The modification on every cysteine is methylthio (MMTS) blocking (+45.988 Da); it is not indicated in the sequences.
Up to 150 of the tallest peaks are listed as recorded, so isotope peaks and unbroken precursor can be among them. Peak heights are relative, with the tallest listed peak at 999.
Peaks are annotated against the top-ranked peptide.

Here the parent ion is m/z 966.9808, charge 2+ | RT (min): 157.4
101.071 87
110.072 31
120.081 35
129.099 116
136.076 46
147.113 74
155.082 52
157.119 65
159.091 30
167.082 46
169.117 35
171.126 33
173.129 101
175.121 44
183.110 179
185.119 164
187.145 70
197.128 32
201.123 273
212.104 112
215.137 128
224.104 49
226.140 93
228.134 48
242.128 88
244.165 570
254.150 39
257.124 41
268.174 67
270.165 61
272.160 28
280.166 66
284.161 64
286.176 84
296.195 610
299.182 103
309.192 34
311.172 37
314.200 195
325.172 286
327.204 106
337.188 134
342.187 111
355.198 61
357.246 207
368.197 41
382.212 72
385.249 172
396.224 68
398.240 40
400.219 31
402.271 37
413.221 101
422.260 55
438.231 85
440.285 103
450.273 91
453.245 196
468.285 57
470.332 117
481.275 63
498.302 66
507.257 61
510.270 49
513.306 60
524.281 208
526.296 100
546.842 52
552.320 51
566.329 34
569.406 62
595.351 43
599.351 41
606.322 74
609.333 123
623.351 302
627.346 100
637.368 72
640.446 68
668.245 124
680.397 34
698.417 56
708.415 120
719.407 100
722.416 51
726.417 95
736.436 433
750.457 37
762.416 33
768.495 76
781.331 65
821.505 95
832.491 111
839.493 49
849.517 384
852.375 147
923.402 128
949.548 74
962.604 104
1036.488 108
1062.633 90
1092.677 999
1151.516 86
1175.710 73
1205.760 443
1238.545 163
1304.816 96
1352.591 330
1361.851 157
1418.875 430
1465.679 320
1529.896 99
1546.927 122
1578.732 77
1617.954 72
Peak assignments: 175.121 is y1 +R, 668.245 is y6, 781.331 is y7 +L, 852.375 is y8 +A, 923.402 is y9 +A, 1036.488 is y10 +L, 1151.516 is y11 +D, 1238.545 is y12 +S, 1352.591 is y13 +N, 1465.679 is y14 +L, 1578.732 is y15 +I, 355.198 is b4, 468.285 is b5 +I, 337.188 is b4-H2O, 450.273 is b5-H2O, 327.204 is a4, 440.285 is a5
What it could be:
  IGPSILNSDLAALGAECSR (90%)
Bond coverage: 11 of 18
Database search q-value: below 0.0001
Organism: Gallus gallus
Residues whose order the peaks leave open: I1-S4, G14-S18
Apparently also in the isolation window: VTIAQGGVLPNIQAVLLPK/2 at m/z 966.09, with 147.113 is y1, 201.123 is b2, 244.165 is y2, 357.246 is y3, 470.332 is y4, 627.346 is b7, 726.417 is b8, 768.495 is y7, 839.493 is b9, 1092.677 is y10, 1205.760 is y11, 1361.851 is y13, 1418.875 is y14, 1546.927 is y15

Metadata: The sample originates from Gallus gallus. Recorded for this sample: strain: specific-pathogen-free White Leghorn; material: spleen; time: 4 days post-infection. The sample was digested using trypsin. For these measurements the instrument was Q Exactive.